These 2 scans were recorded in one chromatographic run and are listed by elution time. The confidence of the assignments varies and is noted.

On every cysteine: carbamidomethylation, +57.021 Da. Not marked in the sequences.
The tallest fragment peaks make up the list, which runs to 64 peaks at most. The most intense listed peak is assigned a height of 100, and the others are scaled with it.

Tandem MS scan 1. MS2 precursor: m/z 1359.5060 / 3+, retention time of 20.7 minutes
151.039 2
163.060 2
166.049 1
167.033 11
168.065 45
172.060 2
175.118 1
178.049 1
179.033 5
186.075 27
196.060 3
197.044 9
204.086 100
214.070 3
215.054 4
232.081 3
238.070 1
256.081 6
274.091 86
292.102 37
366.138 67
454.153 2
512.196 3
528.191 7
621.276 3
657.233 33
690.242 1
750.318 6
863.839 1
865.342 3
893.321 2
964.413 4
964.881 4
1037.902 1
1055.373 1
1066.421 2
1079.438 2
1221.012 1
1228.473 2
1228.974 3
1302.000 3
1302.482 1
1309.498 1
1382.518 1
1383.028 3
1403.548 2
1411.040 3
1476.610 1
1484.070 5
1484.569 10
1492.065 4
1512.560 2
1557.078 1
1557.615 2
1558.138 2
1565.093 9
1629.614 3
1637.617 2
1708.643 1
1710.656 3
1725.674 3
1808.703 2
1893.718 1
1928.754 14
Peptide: VN(+2350.83)GSCEDVDECATGGR
P(correct): 90%
Fragment matches: 168.065 (oxonium HexNAc-2H2O), 175.118 (y1), 186.075 (oxonium HexNAc-H2O), 204.086 (oxonium HexNAc), 274.091 (oxonium NeuAc-H2O), 292.102 (oxonium NeuAc), 366.138 (oxonium HexHexNAc), 512.196 (oxonium HexHexNAcFuc), 528.191 (oxonium Hex2HexNAc), 621.276 (y6), 657.233 (oxonium HexHexNAcNeuAc), 750.318 (y7), 865.342 (y8), 964.413 (y9), 964.881 (Y1^2+), 1037.902 (Y1+Fuc^2+), 1066.421 (Y2^2+), 1079.438 (y10), 1228.473 (Y4^2+), 1228.974 (Y4^2+ iso1), 1309.498 (Y5^2+), 1512.560 (y14), 1725.674 (Y0), 1928.754 (Y1)

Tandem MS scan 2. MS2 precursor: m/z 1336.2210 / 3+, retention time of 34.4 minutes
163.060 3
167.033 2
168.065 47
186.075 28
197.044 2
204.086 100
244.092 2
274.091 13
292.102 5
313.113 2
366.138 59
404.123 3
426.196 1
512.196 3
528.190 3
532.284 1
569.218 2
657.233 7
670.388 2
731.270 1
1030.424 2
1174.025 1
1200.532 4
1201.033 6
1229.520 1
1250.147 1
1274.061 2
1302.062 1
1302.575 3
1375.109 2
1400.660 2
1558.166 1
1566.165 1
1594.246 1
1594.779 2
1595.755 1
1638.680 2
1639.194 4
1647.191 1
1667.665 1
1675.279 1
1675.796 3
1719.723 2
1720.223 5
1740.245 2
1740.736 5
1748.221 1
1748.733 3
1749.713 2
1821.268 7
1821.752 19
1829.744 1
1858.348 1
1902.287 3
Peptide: no peptide assigned

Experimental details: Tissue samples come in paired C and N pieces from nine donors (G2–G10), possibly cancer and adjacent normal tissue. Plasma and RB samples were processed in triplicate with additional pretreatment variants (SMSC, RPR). The protease used was trypsin. Fragmentation type: HCD.